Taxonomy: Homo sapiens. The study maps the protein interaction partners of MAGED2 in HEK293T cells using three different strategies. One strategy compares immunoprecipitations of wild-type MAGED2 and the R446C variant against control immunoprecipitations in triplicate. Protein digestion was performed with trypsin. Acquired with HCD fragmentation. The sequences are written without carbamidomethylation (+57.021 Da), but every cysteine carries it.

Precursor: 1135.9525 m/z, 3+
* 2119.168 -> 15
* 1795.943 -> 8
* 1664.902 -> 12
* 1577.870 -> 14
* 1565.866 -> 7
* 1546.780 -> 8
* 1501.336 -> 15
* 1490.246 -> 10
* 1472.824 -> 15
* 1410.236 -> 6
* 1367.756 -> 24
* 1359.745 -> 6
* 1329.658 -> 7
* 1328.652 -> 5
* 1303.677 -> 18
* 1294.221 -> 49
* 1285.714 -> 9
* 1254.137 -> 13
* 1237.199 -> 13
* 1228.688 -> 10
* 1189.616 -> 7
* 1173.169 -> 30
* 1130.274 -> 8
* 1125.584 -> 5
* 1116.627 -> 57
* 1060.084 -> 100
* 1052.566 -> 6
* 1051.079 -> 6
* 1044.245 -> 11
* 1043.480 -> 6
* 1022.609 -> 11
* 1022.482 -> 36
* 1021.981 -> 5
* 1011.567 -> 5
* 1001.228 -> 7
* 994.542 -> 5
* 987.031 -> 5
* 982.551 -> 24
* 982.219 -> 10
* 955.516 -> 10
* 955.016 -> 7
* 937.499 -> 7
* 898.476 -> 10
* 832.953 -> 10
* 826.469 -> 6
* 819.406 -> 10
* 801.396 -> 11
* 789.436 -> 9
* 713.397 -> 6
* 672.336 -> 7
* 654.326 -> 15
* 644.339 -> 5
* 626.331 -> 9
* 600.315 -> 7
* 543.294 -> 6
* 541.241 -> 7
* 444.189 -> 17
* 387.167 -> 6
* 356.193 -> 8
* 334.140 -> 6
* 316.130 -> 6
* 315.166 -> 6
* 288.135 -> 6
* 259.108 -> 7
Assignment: EFGAGPLFNQILPLLMSPTLEDQERHLLVK (firm)
Modifications: none
Elemental formula: C156H249N39O44S
Calculated monoisotopic mass: 3404.8166 Da
Precursor mass error: +5.6 ppm
Share of listed intensity explained: 69%
Bond coverage: 15 of 29
Protein match: Splicing factor 3B subunit 1 (SF3B1, O75533)
Measured neutral mass: 3404.836 Da
Order not fixed by the main ion series: E1-G3, P6-L7, P18-D22, Q23-K30
Peak annotations: 1022.609 y8+; 1577.870 y13+; 789.436 y13++; 1664.902 y14+; 832.953 y14++; 1795.943 y15+; 898.476 y15++; 955.016 y16++; 1011.567 y17++; 2119.168 y18+; 1060.084 y18++; 1116.627 y19++; 1173.169 y20++; 1237.199 y21++; 1294.221 y22++; 1367.756 y23++; 1472.824 y25++; 1501.336 y26++; 334.140 b3+; 672.336 b7+; 819.406 b8+; 1051.079 y18-H2O++; 1228.688 y21-NH3++; 1285.714 y22-NH3++; 259.108 b2-H2O+; 316.130 b3-H2O+; 387.167 b4-H2O+; 444.189 b5-H2O+; 541.241 b6-H2O+; 654.326 b7-H2O+; 801.396 b8-H2O+; 644.339 a7+; 1130.274 p-NH3+++; 356.193 internal NQI; 600.315 internal PLFNQ; 713.397 internal PLFNQI; 955.516 y16++ 13C